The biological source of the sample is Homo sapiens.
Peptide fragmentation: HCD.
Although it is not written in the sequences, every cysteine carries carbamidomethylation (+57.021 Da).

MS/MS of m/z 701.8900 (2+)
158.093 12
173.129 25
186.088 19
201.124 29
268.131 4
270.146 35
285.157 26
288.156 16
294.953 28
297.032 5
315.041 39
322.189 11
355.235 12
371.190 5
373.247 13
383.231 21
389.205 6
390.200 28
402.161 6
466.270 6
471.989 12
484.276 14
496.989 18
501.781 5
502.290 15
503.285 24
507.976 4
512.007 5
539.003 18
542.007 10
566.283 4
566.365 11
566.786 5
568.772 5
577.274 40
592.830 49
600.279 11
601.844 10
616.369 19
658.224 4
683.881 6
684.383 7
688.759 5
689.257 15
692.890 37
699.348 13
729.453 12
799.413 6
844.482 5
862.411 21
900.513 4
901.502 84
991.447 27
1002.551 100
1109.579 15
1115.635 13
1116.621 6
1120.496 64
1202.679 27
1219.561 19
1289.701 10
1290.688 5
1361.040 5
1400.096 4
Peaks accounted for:
mz,ion
390.200,y3
503.285,y4
616.369,y5
729.453,y6
844.482,y7
901.502,y8
1002.551,y9
501.781,y9++
1115.635,y10
1202.679,y11
1289.701,y12
201.124,b2
288.156,b3
502.290,b5
900.513,b9
592.830,y11-H2O++
270.146,b3-H2O
383.231,b4-H2O
484.276,b5-H2O
173.129,a2
692.890,parent-H2O++
389.205,int(SSLT)
Matches:
- LSSLTGDLLLNEK (confidence 0.90)
Molecular formula: C61H107N15O22
Mass error: -4.3 ppm
Matched intensity: 51%
Organism: Homo sapiens
Measured neutral mass: 1401.765 Da
Order not shown by the fragments: N11-K13